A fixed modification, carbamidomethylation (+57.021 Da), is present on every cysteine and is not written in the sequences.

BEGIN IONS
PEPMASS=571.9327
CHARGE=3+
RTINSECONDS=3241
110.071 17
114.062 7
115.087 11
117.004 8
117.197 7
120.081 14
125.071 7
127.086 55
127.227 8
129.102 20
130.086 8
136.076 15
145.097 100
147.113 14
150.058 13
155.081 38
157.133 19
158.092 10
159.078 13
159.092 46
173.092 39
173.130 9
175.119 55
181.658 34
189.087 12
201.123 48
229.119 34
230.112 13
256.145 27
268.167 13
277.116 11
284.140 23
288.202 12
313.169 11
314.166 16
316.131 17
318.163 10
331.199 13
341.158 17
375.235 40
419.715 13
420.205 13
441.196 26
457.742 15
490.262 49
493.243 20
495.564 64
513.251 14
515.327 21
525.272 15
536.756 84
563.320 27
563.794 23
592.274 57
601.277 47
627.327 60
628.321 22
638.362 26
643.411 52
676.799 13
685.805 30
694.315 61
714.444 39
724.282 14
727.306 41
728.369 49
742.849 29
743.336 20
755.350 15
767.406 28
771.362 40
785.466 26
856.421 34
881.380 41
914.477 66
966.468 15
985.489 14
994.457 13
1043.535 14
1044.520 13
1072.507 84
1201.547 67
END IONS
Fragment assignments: 175.119 y1; 288.202 y2; 375.235 y3; 490.262 y4; 627.327 y5; 314.166 y5^2; 728.369 y6; 856.421 y7; 985.489 y8; 493.243 y8^2; 1072.507 y9; 536.756 y9^2; 1201.547 y10; 601.277 y10^2; 694.315 y11^2; 742.849 y12^2; 495.564 y12^3; 771.362 y13^2; 173.092 b2; 230.112 b3; 513.251 b5; 158.092 y1-NH3; 419.715 y7-H2O^2; 420.205 y7-NH3^2; 592.274 y10-H2O^2; 685.805 y11-NH3^2; 155.081 b2-H2O; 145.097 a2; 173.130 int SL-CO; 201.123 int SL; 256.145 int PW-CO; 284.140 int PW; 316.131 int WE; 110.071 imm. H; 159.092 imm. W
Candidate: TAGPWESEQTHDSLR, firm
Formula: C72H108N22O27; Calculated monoisotopic mass: 1712.7754 Da; Precursor error: +0.5 ppm; From protein: Nucleoside triphosphate pyrophosphohydrolase (mazG, P96379); Residues: 99-113; Measured neutral mass: 1712.776 Da; Order not shown by the fragments: T1-A2

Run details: The sample originates from Mycobacterium tuberculosis H37Rv. The sample was digested using trypsin. Instrument = Orbitrap Eclipse.